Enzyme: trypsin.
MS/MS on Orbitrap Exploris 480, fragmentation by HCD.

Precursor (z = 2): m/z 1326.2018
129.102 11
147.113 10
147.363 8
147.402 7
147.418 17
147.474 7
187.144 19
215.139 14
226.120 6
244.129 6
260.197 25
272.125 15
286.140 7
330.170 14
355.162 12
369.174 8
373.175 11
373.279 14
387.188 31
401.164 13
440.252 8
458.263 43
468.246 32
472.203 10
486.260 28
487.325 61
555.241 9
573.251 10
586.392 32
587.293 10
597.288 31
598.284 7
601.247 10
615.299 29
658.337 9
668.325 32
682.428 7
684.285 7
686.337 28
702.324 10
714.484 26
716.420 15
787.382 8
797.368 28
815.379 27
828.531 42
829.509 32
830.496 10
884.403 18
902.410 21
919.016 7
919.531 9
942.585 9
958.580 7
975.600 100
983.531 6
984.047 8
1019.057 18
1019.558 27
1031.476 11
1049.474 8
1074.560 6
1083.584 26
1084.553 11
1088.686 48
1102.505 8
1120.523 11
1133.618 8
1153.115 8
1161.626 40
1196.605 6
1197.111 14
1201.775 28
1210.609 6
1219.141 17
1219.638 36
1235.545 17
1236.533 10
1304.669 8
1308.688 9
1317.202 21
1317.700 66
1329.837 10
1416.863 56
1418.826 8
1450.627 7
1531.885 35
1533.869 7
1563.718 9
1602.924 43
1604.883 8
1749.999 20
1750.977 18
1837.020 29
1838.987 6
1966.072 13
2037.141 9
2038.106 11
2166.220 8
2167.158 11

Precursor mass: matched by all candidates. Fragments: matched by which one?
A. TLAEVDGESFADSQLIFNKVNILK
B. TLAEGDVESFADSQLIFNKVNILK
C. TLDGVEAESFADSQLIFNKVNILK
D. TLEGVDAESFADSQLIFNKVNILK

Answer: C
Matches among the b and y ions: 30 for A, 30 for B, 37 for C and 33 for D.

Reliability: confident
Ion assignments: 129.102 [y1-H2O], 147.113 [y1], 187.144 [a2], 215.139 [b2], 260.197 [y2], 272.125 [DGV internal], 286.140 [LDG internal], 330.170 [b3], 369.174 [b4-H2O], 373.279 [y3], 387.188 [b4], 401.164 [DGVE internal], 458.263 [a5], 468.246 [b5-H2O], 486.260 [b5], 487.325 [y4], 586.392 [y5], 597.288 [b6-H2O], 615.299 [b6], 668.325 [b7-H2O], 686.337 [b7], 714.484 [y6], 787.382 [a8], 797.368 [b8-H2O], 815.379 [b8], 828.531 [y7], 884.403 [b9-H2O], 902.410 [b9], 919.016 [y16²⁺], 958.580 [y8-NH3], 975.600 [y8], 983.531 [y17²⁺], 1019.057 [y18²⁺], 1019.558 [y18²⁺ 13C], 1031.476 [b10-H2O], 1049.474 [b10], 1074.560 [y19-H2O²⁺], 1083.584 [y19²⁺], 1088.686 [y9], 1102.505 [b11-H2O], 1120.523 [b11], 1153.115 [y21-NH3²⁺], 1161.626 [y21²⁺], 1196.605 [b22²⁺], 1197.111 [b22²⁺ 13C], 1201.775 [y10], 1210.609 [y22-NH3²⁺], 1219.141 [y22²⁺], 1219.638 [y22²⁺ 13C], 1235.545 [b12], 1317.202 [precursor-H2O²⁺], 1317.700 [precursor-NH3²⁺], 1329.837 [y11], 1416.863 [y12], 1450.627 [b14], 1531.885 [y13], 1563.718 [b15], 1602.924 [y14], 1749.999 [y15], 1837.020 [y16], 1966.072 [y17]